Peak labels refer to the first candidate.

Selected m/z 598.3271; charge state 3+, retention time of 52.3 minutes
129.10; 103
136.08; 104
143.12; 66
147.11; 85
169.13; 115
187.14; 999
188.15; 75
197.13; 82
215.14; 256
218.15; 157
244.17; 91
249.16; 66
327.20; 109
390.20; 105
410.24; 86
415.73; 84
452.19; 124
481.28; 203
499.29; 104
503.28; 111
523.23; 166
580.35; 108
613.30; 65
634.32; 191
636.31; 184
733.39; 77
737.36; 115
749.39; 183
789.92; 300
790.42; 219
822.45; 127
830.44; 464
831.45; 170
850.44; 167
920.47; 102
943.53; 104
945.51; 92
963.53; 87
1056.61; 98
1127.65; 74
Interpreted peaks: 147.11 y1+ +K, 218.15 y2+ +A, 830.44 y7+, 945.51 y8+ +D, 580.35 y10++ +TL, 244.17 b4++, 634.32 b5+ +F, 963.53 b8+ +TLD, 129.10 y1-H2O+, 215.14 a2+, 415.73 y7++ or b7-H2O++, 831.45 y7+ 13C
Hits:
* KNPM(+15.99)FTLDERITLAK, high
Formula: C79H133N21O24S
Error: +2.3 ppm
Explained intensity: 30%
Bond coverage: 6 of 14
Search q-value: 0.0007
From protein: Phosphopantetheine adenylyltransferase (coaD, Q7MY37)
Residues: 42-56
Precursor neutral mass: 1791.959 Da
Stretches of unproven order: K1-M4, T6-L7, E9-L13

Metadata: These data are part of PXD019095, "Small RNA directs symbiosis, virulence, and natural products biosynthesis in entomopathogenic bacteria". Sampled organism(s): Photorhabdus laumondii. Digestion enzyme: trypsin. MS instrument: Q Exactive. Fragment tolerance: 0.5 m/z.